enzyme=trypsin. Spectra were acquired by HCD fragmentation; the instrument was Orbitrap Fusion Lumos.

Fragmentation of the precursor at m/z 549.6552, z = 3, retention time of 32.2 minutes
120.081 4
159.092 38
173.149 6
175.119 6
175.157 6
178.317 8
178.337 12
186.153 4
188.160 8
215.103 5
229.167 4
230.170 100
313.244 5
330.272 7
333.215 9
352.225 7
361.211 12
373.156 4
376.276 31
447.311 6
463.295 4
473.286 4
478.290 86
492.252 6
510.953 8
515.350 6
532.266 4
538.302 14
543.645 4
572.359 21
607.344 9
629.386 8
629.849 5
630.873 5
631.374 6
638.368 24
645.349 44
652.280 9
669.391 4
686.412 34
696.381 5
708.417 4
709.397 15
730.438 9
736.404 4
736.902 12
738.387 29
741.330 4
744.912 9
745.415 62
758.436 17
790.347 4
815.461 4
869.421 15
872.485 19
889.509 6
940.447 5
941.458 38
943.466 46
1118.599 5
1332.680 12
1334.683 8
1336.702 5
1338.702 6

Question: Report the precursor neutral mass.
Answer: 1645.944 Da. Working: subtract the proton mass 1.00728 from the m/z, then multiply by 3.

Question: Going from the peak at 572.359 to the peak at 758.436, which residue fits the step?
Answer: It works out to 186.077, which fits tryptophan (W) (residue mass 186.079).

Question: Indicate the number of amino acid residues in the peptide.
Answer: Peptide length = 9 residues.

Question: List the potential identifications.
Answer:
1. VDK[TMT6plex]WWGNRK[TMT6plex]	99%

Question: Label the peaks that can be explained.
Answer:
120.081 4 ?
159.092 38 imm(W)
173.149 6 ?
175.119 6 ?
175.157 6 ?
178.317 8 ?
178.337 12 ?
186.153 4 ?
188.160 8 ?
215.103 5 b2
229.167 4 ?
230.170 100 tag ion
313.244 5 ?
330.272 7 ?
333.215 9 ?
352.225 7 y4^2
361.211 12 ?
373.156 4 ?
376.276 31 y1
447.311 6 ?
463.295 4 ?
473.286 4 ?
478.290 86 y7^3
492.252 6 ?
510.953 8 ?
515.350 6 y2-NH3
532.266 4 ?
538.302 14 y6^2
543.645 4 prec-H2O^3
572.359 21 b3
607.344 9 ?
629.386 8 y3-NH3
629.849 5 ?
630.873 5 ?
631.374 6 ?
638.368 24 ?
645.349 44 ?
652.280 9 ?
669.391 4 ?
686.412 34 y4-NH3
696.381 5 ?
708.417 4 y7-NH3^2
709.397 15 ?
730.438 9 ?
736.404 4 ?
736.902 12 ?
738.387 29 ?
741.330 4 ?
744.912 9 ?
745.415 62 ?
758.436 17 b4
790.347 4 ?
815.461 4 ?
869.421 15 ?
872.485 19 y5-NH3
889.509 6 y5
940.447 5 ?
941.458 38 ?
943.466 46 ?
1118.599 5 ?
1332.680 12 ?
1334.683 8 ?
1336.702 5 ?
1338.702 6 ?